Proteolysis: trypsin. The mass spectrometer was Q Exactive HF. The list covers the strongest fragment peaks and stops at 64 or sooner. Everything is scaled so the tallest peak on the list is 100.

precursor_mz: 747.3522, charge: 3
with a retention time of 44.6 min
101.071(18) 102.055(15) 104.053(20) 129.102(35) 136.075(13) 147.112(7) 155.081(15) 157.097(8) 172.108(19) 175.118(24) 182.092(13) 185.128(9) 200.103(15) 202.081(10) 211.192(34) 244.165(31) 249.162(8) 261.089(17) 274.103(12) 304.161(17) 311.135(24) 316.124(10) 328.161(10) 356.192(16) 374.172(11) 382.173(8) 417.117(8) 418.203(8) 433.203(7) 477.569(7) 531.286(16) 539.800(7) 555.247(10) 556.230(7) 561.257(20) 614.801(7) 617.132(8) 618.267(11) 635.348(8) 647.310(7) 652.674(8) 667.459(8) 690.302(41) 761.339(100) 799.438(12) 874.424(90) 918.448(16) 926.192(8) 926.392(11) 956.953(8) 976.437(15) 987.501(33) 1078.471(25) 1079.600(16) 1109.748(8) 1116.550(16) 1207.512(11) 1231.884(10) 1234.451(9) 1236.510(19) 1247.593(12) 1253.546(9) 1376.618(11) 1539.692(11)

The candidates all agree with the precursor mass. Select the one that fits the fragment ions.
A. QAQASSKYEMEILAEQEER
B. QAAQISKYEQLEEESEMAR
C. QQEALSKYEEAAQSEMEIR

Answer: A

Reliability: very high
Peaks accounted for:
| m/z | ion |
|---|---|
| 761.339 | y6 |
| 874.424 | y7 |
| 690.302 | y5 |
| 987.501 | y8 |
| 311.135 | b3-NH3 |
| 175.118 | y1 |
| 104.053 | M immonium |
| 561.257 | y4 |
| 172.108 | a2 |
| 1236.510 | b11-NH3 |
| 101.071 | a1 |
| 261.089 | internal EM |
| 304.161 | y2 |
| 1116.550 | y9 |
| 976.437 | b9-NH3 |
| 102.055 | E immonium |
| 200.103 | b2 |
| 182.092 | b2-H2O |
| 136.075 | Y immonium |
| 1247.593 | y10 |
| 374.172 | internal MEI |
| 618.267 | b11-H2O++ |
| 1539.692 | y12 |
| 1376.618 | y11 |
| 555.247 | b6-H2O |
| 328.161 | b3 |
| 1253.546 | b11 |
| 185.128 | internal LA |
| 956.953 | y16++ |
| 382.173 | b4-NH3 |
| 556.230 | b6-NH3 |
| 433.203 | y3 |